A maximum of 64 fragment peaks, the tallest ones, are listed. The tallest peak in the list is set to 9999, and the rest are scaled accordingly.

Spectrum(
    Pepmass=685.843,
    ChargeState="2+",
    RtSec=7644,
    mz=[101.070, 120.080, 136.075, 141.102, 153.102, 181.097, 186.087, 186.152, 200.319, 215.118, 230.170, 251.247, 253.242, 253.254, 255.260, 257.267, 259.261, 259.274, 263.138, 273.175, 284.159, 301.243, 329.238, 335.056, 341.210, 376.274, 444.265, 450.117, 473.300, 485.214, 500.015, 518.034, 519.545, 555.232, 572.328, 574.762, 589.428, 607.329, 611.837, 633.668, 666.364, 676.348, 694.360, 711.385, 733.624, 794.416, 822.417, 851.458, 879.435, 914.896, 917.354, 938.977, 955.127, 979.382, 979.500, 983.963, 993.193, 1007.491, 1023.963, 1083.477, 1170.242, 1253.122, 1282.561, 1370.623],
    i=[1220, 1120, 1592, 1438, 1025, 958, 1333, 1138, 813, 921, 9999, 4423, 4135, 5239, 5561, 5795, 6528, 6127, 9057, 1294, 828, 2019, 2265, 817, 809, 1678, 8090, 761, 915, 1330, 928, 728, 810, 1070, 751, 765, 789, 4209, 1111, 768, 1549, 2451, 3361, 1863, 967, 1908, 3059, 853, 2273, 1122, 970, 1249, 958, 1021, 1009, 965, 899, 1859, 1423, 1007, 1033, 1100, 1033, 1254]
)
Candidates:
#1 [TMT6plex]-VDYSQGQTPF: confident, 99%
PTMs: a TMT 6/10/11-plex tag on the N-terminus
Share of listed intensity explained: 40%
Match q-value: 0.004
Source protein: Methyltransferase FkbM domain-containing protein (MGAL_10B033827, A0A8B6GUC3)
Position in protein: 142-151
Peptide ends: one end was not made by the enzyme
Peak identities: Imm-Q = 101.070, Imm-F = 120.080, Imm-Y = 136.075, cleaved tag = 230.170, y2 = 263.138, a1 = 301.243, b1 = 329.238, b2 = 444.265, b3 = 607.329, a4 = 666.364, b4-H2O = 676.348, b4 = 694.360, b5 = 822.417, b6 = 879.435, a7 = 979.500, b7 = 1007.491

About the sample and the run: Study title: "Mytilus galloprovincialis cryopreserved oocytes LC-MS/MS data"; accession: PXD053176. The biological source of the sample is Mytilus galloprovincialis. Sample conditions: material: oocytes; multiplexed conditions: seawater control, DMSO 1.5 M, ethylene glycol 1.5 M, each cryoprotectant with flash freezing or monitored slow freezing; fraction: 3. Digestion protease: trypsin. Instrument used: LTQ Orbitrap Elite.